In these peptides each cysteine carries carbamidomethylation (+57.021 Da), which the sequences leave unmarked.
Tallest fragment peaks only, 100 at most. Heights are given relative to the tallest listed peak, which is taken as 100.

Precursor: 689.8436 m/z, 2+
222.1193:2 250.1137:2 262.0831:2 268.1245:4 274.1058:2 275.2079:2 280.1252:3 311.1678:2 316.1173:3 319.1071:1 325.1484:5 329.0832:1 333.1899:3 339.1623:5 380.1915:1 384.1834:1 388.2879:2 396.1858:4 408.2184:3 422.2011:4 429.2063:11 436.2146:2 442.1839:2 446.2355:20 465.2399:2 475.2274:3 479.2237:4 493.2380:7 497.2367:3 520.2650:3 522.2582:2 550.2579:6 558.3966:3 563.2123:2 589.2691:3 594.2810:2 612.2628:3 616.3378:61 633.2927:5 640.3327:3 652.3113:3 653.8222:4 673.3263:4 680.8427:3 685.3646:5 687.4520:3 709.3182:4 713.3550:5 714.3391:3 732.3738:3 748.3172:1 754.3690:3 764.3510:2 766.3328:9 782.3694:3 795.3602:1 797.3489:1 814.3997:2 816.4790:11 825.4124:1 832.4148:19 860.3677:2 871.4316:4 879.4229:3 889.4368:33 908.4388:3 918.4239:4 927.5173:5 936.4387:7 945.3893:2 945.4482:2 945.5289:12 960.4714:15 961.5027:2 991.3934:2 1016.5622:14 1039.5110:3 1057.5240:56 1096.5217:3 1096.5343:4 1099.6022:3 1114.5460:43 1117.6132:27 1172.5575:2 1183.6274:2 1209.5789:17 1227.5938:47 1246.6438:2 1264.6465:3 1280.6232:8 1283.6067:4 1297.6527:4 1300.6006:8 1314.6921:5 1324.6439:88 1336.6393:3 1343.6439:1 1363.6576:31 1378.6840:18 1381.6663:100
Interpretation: NM[+15.9949]TAEEEGLLKK (fairly confident)
Mass error: -6.0 ppm
Matched intensity: 13%
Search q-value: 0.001
Measured neutral mass: 1377.673 Da
Order not shown by the fragments: G8-L9
Peak labels: [(262.0831, "b2"), (275.2079, "y2"), (388.2879, "y3"), (558.3966, "y5"), (563.2123, "b5"), (680.8427, "parent-H2O++"), (687.4520, "y6"), (816.4790, "y7"), (927.5173, "y8-H2O"), (945.5289, "y8"), (991.3934, "b9"), (1016.5622, "y9"), (1099.6022, "y10-H2O"), (1117.6132, "y10"), (1246.6438, "y11-H2O"), (1264.6465, "y11"), (1378.6840, "parent")]

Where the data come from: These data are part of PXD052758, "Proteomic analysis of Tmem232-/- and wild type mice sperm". Sample species: Mus musculus. The sample: material: sperm from caudal epididymis; time: 8 weeks old; multiplexed genotypes: Tmem232 knockout and wild type. enzyme=trypsin. Data were collected on timsTOF Pro. Charge deconvolution was applied to those fragments whose charge was readable.